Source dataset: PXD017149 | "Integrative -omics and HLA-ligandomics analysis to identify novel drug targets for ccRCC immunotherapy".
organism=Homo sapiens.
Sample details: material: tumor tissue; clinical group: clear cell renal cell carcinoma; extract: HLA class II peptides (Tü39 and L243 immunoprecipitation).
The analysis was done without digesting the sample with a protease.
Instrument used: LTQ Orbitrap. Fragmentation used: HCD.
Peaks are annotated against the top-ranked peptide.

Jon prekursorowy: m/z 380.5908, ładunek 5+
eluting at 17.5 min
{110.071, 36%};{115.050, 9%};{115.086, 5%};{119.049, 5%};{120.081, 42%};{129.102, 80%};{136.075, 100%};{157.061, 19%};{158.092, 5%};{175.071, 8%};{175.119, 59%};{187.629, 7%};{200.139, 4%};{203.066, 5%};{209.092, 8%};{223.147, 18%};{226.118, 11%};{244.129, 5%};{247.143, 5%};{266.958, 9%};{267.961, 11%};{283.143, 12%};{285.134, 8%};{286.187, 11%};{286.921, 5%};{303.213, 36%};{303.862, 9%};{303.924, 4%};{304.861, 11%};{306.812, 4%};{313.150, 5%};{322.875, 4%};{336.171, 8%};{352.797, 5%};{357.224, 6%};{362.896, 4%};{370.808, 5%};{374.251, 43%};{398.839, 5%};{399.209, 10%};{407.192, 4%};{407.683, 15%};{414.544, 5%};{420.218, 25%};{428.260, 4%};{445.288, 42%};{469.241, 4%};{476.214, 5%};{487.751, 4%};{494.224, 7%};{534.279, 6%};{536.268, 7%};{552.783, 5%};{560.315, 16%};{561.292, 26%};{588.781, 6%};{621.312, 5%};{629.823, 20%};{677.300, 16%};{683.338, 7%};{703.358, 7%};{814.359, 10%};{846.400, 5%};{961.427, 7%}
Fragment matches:
175.12,y1+
303.21,y2+
374.25,y3+
187.63,y3++
445.29,y4+
223.15,y4++
560.32,y5+
561.29,y10++
629.82,y11++
420.22,y11+++
703.36,y12++
469.24,y12+++
203.07,b2+
494.22,b4+
588.78,b10++
158.09,y1-NH3+
286.19,y2-NH3+
357.22,y3-NH3+
428.26,y4-NH3+
552.78,y10-NH3++
621.31,y11-NH3++
313.15,b3-H2O+
476.21,b4-H2O+
175.07,a2+
200.14,int(AK)
244.13,int(DK)
285.13,int(FH)
399.21,int(ARGN)
407.19,int(DKY)
110.07,imm. H
120.08,imm. F
136.08,imm. Y
Leading candidate: SDKYFHARGNYDAAKR
ID confidence: almost certain, 99%
Could also be: none
Formula: C83H123N27O25 | Calculated monoisotopic mass: 1897.9183 Da | Explained intensity: 64% | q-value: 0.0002